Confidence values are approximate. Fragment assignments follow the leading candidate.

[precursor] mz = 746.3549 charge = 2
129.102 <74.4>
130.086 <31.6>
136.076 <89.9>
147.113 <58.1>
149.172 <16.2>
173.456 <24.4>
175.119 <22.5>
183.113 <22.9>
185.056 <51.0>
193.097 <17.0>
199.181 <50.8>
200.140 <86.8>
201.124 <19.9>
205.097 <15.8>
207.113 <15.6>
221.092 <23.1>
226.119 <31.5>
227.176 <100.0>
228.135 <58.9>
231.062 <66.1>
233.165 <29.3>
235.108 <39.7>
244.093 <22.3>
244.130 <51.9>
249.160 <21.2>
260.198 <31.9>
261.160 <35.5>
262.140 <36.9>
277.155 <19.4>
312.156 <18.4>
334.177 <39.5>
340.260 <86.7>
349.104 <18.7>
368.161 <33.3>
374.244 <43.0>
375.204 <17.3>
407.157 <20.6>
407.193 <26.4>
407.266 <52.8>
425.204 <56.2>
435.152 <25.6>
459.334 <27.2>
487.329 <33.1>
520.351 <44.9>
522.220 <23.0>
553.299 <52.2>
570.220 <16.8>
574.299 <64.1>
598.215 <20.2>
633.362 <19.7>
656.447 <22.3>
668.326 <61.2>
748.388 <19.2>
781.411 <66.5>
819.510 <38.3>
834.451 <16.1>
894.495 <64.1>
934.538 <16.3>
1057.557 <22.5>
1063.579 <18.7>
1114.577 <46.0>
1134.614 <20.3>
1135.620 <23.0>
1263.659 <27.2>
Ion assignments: y1 +K (147.11), y2 +D (262.14), y3 +Y (425.20), y4 +K (553.30), y5 +D (668.33), y6 +I (781.41), y7 +L (894.50), y8 +Y (1057.56), y9 +G (1114.58), b2 +N(deam)D (231.06), b4 +FG (435.15), b5 +Y (598.22), y1-H2O (129.10), y1-NH3 (130.09), y2-H2O (244.13), y3-H2O (407.19), a4 (407.16), a5 (570.22), internal GYL (334.18), internal FGY (368.16), internal DKYD (522.22), imm Y (136.08)
First choice: N(deam)DFGYLIDKYDK
Match probability: 50%
Also possible: N(deam)DFGYIIDKYDK 50%
These differ only by I and L, which have the same mass.
Measured neutral mass: 1490.695 Da

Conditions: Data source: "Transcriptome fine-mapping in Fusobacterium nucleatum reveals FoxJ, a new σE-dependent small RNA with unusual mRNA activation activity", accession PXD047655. Derived from Fusobacterium nucleatum subsp. nucleatum ATCC 23726. Sample conditions: strain: ATCC 23726; material: cells; genome: NZ_CP028109.1. The protease used was trypsin. Which instrument and fragmentation? Orbitrap Fusion and HCD.